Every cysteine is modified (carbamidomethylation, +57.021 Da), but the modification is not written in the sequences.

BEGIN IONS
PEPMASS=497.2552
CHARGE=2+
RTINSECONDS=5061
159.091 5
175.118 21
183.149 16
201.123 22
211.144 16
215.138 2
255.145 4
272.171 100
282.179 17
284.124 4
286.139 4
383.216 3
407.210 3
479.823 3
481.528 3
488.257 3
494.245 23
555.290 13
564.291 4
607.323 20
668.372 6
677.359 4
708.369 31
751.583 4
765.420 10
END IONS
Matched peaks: y1 (175.118); y3 (407.210); y5 (607.323); y6 (708.369); b3 (286.139)
Putative peptide: GDITLSMTR (prob. 99%)
Modifications: none
Calculated mass: 992.4961 Da
Mass error: -0.2 ppm
Share of listed intensity explained: 23%
Bonds covered: 4 of 8
From protein: Glycine cleavage system transcriptional repressor (PA1009, Q9I4W4)
Location: 77-85
Taxon: Pseudomonas aeruginosa
Observed mass: 992.496 Da
Residues whose order the peaks leave open: G1-I3, L5-S6, M7-T8

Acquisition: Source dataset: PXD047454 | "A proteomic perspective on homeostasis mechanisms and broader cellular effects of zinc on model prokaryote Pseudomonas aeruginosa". Biological source: Pseudomonas aeruginosa PAO1. Recorded for this sample: material: cells; medium: M9 minimal medium; time: 16 h (mid-log phase). The digest was prepared with trypsin. The measurements were made on Q Exactive.